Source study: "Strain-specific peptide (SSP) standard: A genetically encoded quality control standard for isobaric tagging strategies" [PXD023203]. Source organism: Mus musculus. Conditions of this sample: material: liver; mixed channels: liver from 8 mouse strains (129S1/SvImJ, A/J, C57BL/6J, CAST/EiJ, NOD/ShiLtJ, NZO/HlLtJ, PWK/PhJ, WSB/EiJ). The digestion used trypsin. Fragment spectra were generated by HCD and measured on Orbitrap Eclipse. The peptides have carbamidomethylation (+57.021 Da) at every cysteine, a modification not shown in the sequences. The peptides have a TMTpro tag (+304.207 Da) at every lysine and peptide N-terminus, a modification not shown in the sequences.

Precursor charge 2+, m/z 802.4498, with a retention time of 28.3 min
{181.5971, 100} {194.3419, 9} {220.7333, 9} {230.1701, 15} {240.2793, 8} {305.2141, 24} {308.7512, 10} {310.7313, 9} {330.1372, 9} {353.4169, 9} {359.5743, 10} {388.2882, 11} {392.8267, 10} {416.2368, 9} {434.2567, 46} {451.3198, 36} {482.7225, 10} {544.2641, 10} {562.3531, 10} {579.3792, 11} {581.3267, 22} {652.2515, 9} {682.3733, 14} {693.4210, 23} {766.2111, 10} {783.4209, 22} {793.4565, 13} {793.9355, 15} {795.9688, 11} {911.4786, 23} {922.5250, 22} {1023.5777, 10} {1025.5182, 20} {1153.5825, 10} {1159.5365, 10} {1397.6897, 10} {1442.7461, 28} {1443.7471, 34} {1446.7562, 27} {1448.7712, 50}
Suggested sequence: EFTTQNQK [very strong]
Mods: only the fixed ones
Elemental formula: C58[13C]14H116N14[15N]4O22
Calculated monoisotopic mass: 1602.8863 Da
Matched intensity: 41%
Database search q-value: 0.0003
Source protein: LIM domain and actin-binding protein 1 (Lima1, Q9ERG0)
Location: 712-719
Species: Mus musculus
Stretches of unproven order: none
Peak labels:
* 305.2141 = cleaved tag
* 434.2567 = b1
* 451.3198 = y1
* 562.3531 = y2-NH3
* 579.3792 = y2
* 581.3267 = b2
* 682.3733 = b3
* 693.4210 = y3
* 783.4209 = b4
* 793.9355 = precursor-NH3²⁺
* 911.4786 = b5
* 922.5250 = y5
* 1023.5777 = y6
* 1025.5182 = b6
* 1153.5825 = b7